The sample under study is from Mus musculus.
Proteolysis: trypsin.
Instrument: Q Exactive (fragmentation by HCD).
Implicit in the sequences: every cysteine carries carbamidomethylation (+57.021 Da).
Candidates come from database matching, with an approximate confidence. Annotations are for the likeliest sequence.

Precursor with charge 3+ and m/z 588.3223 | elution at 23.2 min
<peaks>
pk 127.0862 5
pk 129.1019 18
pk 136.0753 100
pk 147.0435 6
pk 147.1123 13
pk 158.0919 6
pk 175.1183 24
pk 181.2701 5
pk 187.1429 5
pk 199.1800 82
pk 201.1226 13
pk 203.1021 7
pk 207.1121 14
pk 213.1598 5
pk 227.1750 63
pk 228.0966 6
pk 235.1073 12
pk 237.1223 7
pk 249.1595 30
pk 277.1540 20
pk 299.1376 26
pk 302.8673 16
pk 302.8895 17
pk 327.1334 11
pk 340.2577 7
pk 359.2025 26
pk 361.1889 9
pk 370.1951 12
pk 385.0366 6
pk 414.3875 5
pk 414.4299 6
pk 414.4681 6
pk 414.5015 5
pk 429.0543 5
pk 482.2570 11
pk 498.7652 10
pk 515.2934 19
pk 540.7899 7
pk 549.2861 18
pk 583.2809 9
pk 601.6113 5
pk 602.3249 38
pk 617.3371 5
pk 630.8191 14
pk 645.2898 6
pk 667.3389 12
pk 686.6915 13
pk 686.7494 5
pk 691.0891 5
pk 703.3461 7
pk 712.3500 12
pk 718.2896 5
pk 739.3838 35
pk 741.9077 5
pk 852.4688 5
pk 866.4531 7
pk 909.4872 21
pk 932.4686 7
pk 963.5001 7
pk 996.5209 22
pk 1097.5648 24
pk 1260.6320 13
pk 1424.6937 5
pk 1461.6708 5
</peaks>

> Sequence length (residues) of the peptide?
Peptide length = 16 residues.

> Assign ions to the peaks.
175.1183 → y1
359.2025 → y3
515.2934 → y5
602.3249 → y6
739.3838 → y7
370.1951 → y7^2
852.4688 → y8
909.4872 → y9
996.5209 → y10
498.7652 → y10^2
1097.5648 → y11
549.2861 → y11^2
1260.6320 → y12
630.8191 → y12^2
712.3500 → y13^2
227.1750 → b2
340.2577 → b3
158.0919 → y1-NH3
361.1889 → y7-H2O^2
703.3461 → y13-H2O^2
199.1800 → a2
249.1595 → IY-CO internal
277.1540 → IY internal
299.1376 → YY-CO internal
327.1334 → YY internal
136.0753 → Imm-Y

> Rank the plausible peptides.
LLIYYTSGLHSGVPSR (very high)

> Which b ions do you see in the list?
b2 and b3.

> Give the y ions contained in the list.
y1, y3, y5, y6, y7, y8, y9, y10, y11, y12 and y13.

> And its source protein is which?
Immunoglobulin kappa variable 10-95 (Igkv10-95, A0A0G2JFY3), residues 66 to 81.